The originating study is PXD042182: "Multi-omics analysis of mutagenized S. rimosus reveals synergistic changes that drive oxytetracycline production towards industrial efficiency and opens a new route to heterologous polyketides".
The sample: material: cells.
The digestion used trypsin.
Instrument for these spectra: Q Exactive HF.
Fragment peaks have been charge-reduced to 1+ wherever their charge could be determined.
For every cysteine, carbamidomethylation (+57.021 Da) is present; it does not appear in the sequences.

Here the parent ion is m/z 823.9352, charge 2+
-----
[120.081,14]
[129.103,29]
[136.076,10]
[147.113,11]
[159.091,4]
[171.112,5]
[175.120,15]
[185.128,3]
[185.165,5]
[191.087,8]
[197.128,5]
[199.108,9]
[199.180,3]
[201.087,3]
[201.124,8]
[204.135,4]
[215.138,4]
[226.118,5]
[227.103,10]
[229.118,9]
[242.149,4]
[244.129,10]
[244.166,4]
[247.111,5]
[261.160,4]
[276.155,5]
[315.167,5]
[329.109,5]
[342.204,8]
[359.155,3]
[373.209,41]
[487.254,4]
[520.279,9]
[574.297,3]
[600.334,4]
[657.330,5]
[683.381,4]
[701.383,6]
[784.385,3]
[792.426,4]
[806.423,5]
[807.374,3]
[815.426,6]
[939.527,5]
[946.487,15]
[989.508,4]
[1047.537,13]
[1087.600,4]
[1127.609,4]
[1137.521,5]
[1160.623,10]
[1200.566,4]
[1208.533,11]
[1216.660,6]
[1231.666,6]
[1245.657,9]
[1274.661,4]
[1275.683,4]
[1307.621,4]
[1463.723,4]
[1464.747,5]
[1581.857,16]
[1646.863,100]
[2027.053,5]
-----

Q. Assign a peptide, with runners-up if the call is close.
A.
#1 KDTAALTPDTLFPEK: confident

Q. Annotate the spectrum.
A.
120.081 imm. F
129.103 y1-H2O
147.113 y1
226.118 b2-H2O
227.103 b2-NH3
244.129 b2
276.155 y2
359.155 int(DTAA)
373.209 y3
487.254 b5
520.279 y4
600.334 b6
683.381 b7-H2O
701.383 b7
815.426 parent-NH3^2
946.487 y8
1047.537 y9
1127.609 b11
1160.623 y10
1231.666 y11
1274.661 b12
1646.863 parent

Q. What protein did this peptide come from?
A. Tat pathway signal sequence domain protein (SRIMR7_22470, A0ABY3Z5U1), residues 106 to 120.

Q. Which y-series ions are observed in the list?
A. y1, y2, y3, y4, y8, y9, y10 and y11.

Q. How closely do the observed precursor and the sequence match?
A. Against the calculated m/z of 823.9354, the error is -0.3 ppm.

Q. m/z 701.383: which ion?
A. That peak, m/z 701.383, is b7: the first 7 residues (KDTAALT), charge 1+.